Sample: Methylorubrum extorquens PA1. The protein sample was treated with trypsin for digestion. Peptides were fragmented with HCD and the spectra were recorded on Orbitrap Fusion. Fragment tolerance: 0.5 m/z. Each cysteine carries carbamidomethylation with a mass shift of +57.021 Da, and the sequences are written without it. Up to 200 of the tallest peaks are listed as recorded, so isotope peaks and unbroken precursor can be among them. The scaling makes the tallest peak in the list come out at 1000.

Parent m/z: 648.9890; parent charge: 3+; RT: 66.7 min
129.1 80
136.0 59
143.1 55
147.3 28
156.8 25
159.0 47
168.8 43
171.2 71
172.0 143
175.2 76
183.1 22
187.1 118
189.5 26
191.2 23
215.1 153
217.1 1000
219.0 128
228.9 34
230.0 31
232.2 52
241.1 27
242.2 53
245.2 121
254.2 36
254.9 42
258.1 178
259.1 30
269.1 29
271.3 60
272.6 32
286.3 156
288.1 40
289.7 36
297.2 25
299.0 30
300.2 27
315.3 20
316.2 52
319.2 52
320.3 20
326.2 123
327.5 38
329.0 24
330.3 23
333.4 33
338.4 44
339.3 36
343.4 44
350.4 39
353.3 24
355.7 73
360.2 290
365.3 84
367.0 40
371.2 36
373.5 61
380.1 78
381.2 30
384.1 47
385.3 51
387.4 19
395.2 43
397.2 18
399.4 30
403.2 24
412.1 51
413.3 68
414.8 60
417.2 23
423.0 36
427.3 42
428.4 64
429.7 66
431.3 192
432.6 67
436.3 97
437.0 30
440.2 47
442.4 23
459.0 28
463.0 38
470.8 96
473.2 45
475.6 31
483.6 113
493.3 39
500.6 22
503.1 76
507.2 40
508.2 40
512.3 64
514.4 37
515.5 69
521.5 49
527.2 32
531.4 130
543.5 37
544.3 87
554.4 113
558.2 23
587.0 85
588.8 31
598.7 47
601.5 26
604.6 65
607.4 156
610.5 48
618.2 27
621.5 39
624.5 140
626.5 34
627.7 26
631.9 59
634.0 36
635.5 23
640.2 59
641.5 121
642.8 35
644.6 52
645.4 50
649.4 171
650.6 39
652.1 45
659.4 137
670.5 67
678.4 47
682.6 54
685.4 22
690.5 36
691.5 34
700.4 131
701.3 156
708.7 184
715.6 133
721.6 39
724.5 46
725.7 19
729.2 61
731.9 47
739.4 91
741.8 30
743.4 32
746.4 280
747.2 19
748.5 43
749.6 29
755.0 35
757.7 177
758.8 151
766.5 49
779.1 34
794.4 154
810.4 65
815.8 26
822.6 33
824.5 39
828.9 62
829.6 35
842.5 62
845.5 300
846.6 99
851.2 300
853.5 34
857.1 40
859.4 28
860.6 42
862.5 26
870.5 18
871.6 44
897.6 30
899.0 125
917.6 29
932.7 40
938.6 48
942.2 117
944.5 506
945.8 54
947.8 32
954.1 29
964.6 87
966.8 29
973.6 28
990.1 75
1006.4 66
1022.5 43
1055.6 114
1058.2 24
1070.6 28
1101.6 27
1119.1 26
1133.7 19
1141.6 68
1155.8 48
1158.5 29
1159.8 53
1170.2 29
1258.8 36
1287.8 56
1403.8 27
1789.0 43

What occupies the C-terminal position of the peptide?
R = arginine.

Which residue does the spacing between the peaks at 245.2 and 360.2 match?
The separation is 115.0, consistent with aspartate (D) at residue mass 115.0.

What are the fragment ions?
- a2, 217.1
- y8, 944.5
- y15(2+), 851.2
- y7, 845.5
- b3, 360.2
- y6, 746.4
- b4, 431.3
- y12(2+), 708.7
- b13(2+), 701.3
- y5, 659.4
- b2, 245.2
- y7 13C, 846.6
- y4, 544.3
- y1, 175.2
- y11, 1287.8
- b8-18, 870.5

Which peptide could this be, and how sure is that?
- MLDAVQETIVVSDMHTR (prob. 0.99)